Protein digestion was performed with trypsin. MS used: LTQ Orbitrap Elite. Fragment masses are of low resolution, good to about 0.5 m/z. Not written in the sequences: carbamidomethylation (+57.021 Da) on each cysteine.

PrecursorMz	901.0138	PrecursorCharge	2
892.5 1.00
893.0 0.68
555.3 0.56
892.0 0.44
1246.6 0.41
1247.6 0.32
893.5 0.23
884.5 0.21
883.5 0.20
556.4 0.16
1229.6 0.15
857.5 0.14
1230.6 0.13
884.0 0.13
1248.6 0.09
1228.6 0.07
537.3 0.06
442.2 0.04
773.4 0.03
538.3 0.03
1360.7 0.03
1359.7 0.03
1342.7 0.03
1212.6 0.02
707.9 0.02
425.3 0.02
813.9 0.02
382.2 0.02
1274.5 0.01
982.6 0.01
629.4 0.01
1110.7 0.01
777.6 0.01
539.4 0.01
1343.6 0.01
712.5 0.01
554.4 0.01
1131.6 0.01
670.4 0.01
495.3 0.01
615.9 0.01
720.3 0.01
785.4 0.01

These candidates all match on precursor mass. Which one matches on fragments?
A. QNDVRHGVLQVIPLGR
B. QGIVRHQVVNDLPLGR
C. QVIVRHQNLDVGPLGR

Candidate B.

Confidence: 99%
Annotation:
442.2  y4
555.3  y5
556.4  y5 13C
670.4  y6
883.5  y8
892.0  precursor-H2O(2+)
893.0  precursor-NH3(2+)
1131.6  b10
1228.6  b11-H2O
1229.6  b11-NH3 or y11-H2O
1246.6  b11
1247.6  y11
1248.6  y11 13C
1342.7  b12-NH3
1343.6  b12-NH3 13C
1359.7  b12
1360.7  b12 13C